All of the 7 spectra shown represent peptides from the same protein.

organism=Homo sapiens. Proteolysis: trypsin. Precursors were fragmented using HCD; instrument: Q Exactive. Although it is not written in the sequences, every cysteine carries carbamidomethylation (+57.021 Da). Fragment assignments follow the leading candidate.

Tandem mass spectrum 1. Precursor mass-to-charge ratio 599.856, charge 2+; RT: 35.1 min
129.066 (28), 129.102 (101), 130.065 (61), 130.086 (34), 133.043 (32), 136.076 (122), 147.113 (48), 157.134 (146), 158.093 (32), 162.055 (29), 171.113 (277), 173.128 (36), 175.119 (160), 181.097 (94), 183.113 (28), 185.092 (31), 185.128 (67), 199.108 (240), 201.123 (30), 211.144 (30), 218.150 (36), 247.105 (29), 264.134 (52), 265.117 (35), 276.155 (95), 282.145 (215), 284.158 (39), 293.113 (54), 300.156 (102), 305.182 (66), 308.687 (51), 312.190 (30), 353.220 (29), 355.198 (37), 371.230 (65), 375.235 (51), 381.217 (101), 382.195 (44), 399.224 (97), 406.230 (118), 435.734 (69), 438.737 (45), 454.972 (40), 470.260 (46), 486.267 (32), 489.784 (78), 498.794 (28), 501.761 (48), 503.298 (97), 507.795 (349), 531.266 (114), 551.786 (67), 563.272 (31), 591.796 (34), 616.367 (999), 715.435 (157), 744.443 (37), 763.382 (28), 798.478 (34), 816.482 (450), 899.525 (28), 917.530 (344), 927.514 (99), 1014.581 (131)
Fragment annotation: y6 = 616.367, y8 = 816.482, y10(2+) = 507.795, y9 = 917.530, int(PT-CO) = 171.113, int(PT) = 199.108, int(PTT-H2O) = 282.145, y7 = 715.435, a2 = 157.134, y10 = 1014.581, y4 = 406.230, int(PTT) = 300.156, y1-H2O = 129.102, int(PTTV) = 399.224, int(PT-H2O) = 181.097, b2 = 185.128, y3 = 305.182, y6(2+) = 308.687, y1 = 147.113, int(PITSA) = 470.260, y2 = 218.150, y1-NH3 = 130.086, y8-H2O = 798.478, y2-NH3 = 201.123, int(PI) = 211.144, int(PIT) = 312.190, y9-H2O = 899.525, y10-H2O(2+) = 498.794
First choice: LAPTTVPITSAK
How sure: confident

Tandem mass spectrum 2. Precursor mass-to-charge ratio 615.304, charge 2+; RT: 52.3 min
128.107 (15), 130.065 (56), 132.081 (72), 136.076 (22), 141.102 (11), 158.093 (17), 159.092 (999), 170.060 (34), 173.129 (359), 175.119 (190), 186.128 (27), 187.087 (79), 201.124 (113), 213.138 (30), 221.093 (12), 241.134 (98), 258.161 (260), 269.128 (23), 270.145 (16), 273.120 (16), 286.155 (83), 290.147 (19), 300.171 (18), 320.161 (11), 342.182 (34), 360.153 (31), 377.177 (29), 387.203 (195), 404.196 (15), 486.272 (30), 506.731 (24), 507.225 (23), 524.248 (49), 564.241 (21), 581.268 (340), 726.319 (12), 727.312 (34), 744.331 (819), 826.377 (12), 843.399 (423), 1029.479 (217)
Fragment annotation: imm(W) = 159.092, y6 = 744.331, y7 = 843.399, a2 = 173.129, y5 = 581.268, int(WV-CO) = 258.161, y8 = 1029.479, b3 = 387.203, y1 = 175.119, b2 = 201.124, int(WV) = 286.155, y4 = 524.248, y6-NH3 = 727.312, y3-NH3 = 360.153, b4 = 486.272, y3 = 377.177, y8-NH3(2+) = 506.731, y4-NH3 = 507.225, imm(Y) = 136.076, y5-NH3 = 564.241, y2 = 290.147, int(LW) = 300.171, y1-NH3 = 158.093, y2-NH3 = 273.120, y6-H2O = 726.319, int(YG) = 221.093, y7-NH3 = 826.377, int(VYG) = 320.161
First choice: SLWVYGFSDR
How sure: confident

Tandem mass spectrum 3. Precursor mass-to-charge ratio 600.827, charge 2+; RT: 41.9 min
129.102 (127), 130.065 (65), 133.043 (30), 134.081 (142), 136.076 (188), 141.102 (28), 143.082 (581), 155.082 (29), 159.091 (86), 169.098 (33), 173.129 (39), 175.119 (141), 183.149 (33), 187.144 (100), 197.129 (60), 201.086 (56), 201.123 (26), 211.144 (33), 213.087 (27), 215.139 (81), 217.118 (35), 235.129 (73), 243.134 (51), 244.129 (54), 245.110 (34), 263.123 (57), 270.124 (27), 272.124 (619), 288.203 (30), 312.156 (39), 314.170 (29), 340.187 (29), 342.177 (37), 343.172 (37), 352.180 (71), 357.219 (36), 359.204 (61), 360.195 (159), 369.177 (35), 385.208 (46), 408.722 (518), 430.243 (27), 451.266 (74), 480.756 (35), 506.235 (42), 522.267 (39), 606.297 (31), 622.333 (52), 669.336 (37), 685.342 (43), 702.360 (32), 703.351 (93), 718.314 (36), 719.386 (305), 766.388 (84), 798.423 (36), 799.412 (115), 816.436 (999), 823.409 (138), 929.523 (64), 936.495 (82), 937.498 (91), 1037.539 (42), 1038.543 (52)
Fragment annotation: y7 = 816.436, b3 = 272.124, b2 = 143.082, y7(2+) = 408.722, y6 = 719.386, imm(Y) = 136.076, y6(2+) = 360.195, y7-NH3 = 799.412, int(EL-CO) = 215.139, y3 = 451.266, y8 = 929.523, int(AE) = 201.086, a3 = 244.129, y5 = 622.333, int(EL) = 243.134, b4 = 385.208, int(PPGNYR) = 685.342, int(LP-CO) = 183.149, int(LP) = 211.144, y6-NH3 = 702.360, y2 = 288.203, int(ELP) = 340.187, int(AEL) = 314.170, int(PG) = 155.082
First choice: AAELPPGNYRL
How sure: confident

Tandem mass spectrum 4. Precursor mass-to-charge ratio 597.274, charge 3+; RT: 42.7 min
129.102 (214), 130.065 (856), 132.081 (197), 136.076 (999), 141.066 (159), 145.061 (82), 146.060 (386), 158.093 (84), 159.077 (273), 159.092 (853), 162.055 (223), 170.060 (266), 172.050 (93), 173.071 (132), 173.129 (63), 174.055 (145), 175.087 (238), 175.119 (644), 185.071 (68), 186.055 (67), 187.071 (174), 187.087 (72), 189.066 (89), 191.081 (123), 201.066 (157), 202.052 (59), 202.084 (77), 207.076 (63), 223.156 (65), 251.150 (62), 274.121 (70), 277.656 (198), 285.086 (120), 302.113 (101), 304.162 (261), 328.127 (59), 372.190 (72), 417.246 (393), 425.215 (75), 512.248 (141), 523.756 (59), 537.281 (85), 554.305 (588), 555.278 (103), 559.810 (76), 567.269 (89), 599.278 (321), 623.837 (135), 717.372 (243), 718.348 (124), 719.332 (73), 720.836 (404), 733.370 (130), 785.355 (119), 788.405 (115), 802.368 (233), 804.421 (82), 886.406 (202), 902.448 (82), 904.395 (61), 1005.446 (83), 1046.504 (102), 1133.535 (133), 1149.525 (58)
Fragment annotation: imm(Y) = 136.076, imm(W) = 159.092, y1 = 175.119, y11(2+) = 720.836, y5 = 599.278, a2 = 159.077, y12(2+) = 802.368, y7 = 886.406, b2 = 187.071, y4 = 512.248, y6 = 785.355, y1-NH3 = 158.093, b8 = 1005.446, y3 = 425.215, b7 = 904.395
First choice: GEYPRWN(deam)TWSSSYR
How sure: fairly confident

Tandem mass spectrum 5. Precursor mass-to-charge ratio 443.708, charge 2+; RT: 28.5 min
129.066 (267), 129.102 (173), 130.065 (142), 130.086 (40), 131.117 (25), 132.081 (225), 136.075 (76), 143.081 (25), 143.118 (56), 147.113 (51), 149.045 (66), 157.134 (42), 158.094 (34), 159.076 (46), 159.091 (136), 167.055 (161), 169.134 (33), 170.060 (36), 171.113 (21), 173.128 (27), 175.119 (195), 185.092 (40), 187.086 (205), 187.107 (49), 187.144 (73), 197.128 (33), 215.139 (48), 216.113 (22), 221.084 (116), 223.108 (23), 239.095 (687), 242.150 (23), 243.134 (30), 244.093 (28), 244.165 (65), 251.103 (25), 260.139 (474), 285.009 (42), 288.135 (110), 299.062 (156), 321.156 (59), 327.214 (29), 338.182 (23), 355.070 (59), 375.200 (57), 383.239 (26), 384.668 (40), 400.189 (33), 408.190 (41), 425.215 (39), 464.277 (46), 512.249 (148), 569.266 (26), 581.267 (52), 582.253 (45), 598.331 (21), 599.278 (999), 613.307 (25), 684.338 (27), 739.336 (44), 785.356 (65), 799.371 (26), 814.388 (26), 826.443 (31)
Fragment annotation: y5 = 599.278, a2 = 260.139, y1 = 175.119, y4 = 512.249, imm(W) = 159.091, b2 = 288.135, imm(Y) = 136.075, y6 = 785.356, y2-NH3 = 321.156, y5-H2O = 581.267, y5-NH3 = 582.253, y3-NH3 = 408.190, y6-NH3(2+) = 384.668, y3 = 425.215, y1-NH3 = 158.094, int(SY) = 251.103, y2 = 338.182, int(SY-CO) = 223.108
First choice: TWSSSYR
How sure: confident

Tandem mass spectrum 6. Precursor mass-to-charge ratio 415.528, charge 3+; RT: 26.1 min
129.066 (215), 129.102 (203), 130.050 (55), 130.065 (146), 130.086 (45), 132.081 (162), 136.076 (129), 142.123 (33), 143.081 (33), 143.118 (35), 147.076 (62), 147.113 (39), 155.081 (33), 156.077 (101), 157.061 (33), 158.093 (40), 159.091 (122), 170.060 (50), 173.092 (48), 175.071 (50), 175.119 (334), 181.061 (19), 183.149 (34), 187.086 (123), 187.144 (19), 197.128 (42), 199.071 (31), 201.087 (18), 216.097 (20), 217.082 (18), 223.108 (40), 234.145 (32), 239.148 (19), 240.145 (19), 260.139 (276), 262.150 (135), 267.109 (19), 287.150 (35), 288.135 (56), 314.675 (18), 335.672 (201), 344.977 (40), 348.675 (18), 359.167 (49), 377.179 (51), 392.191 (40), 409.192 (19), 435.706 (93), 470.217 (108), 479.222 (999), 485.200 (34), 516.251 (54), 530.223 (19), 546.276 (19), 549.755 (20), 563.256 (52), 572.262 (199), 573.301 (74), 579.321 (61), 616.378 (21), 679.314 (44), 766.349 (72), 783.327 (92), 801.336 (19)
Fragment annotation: y8(2+) = 479.222, y1 = 175.119, a2 = 260.139, y9(2+) = 572.262, imm(Y) = 136.076, imm(W) = 159.091, y8-H2O(2+) = 470.217, y7(2+) = 435.706, y6-NH3 = 766.349, int(SS-CO) = 147.076, b2 = 288.135, y4-NH3 = 516.251, y9-H2O(2+) = 563.256, y3 = 377.179, int(SS) = 175.071, y3-H2O = 359.167, y5-NH3 = 679.314, y6(2+) = 392.191, y1-NH3 = 158.093, int(SS-H2O) = 157.061, y5(2+) = 348.675
First choice: TWSSSYRSDR
How sure: confident

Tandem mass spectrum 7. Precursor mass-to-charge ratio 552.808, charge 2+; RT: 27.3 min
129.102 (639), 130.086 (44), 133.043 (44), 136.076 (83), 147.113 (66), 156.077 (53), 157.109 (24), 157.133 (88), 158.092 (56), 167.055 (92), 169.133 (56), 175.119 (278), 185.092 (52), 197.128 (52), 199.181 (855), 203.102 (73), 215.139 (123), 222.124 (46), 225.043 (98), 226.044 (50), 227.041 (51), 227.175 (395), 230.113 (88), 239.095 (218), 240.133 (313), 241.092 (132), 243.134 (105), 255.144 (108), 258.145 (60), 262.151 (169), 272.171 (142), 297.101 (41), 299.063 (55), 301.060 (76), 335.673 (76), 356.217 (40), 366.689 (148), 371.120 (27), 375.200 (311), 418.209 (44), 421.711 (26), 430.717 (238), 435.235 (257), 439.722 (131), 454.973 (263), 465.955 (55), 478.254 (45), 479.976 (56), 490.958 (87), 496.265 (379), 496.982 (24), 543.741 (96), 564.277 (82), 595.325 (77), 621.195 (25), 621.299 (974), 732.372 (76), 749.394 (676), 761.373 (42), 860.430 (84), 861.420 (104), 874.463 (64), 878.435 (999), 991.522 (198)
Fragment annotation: y7 = 878.435, y5 = 621.299, a2 = 199.181, y6 = 749.394, b2 = 227.175, y8(2+) = 496.265, int(EK-H2O) = 240.133, y6(2+) = 375.200, y1 = 175.119, y3 = 435.235, y7-H2O(2+) = 430.717, y8 = 991.522, y6-NH3(2+) = 366.689, y2 = 272.171, y7(2+) = 439.722, int(LE-CO) = 215.139, y2-NH3 = 255.144, int(LE) = 243.134, y7-H2O = 860.430, imm(Y) = 136.076, y4 = 564.277, y6-NH3 = 732.372, int(EK) = 258.145, y1-NH3 = 158.092, y3-NH3 = 418.209, b3 = 356.217, y1-H2O = 157.109
First choice: ILEKGEYPR
How sure: confident

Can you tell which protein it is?
Beta-crystallin B1 (CRYBB1, P53674).

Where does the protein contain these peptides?
LAPTTVPITSAK (39-50), AAELPPGNYRL (51-61), ILEKGEYPR (115-123), GEYPRWNTWSSSYR (119-132), TWSSSYR (126-132), TWSSSYRSDR (126-135), SLWVYGFSDR (173-182).

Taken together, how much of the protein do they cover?
The peptides include 54 of the 252 residues of the protein (21%).